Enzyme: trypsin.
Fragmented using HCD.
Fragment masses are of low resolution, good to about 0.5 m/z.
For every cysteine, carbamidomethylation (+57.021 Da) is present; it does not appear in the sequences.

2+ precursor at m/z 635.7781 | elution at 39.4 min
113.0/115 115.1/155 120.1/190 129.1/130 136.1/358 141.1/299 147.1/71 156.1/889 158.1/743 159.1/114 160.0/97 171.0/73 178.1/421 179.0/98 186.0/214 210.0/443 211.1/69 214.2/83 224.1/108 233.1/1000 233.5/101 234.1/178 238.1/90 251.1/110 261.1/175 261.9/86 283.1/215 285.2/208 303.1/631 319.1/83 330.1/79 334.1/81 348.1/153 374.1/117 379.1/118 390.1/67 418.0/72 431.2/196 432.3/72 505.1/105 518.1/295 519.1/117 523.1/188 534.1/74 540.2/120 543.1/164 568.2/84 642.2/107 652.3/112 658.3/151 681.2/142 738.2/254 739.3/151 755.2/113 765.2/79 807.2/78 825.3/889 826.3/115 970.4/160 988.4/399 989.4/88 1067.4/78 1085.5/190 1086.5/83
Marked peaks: 156.1 = y1, 303.1 = y2, 374.1 = y3, 431.2 = y4, 518.1 = y5, 681.2 = y6, 738.2 = y7, 825.3 = y8, 988.4 = y9, 1085.5 = y10, 543.1 = y10^2+, 186.0 = b2, 283.1 = b3, 285.2 = y2-H2O, 807.2 = y8-H2O, 970.4 = y9-H2O, 1067.4 = y10-H2O, 534.1 = y10-H2O^2+, 158.1 = a2, 120.1 = imm F, 136.1 = imm Y, 432.3 = y4 isotope, 519.1 = y5 isotope, 739.3 = y7 isotope, 826.3 = y8 isotope, 989.4 = y9 isotope, 1086.5 = y10 isotope
Potential peptides:
- NAPYSGYSGAFH	99%
PTMs: none; Share of listed intensity explained: 55%; Bond coverage: 10 of 11; Observed mass: 1269.542 Da; Peptide ends: one end was not made by the enzyme; Residues the ladder does not order: N1-A2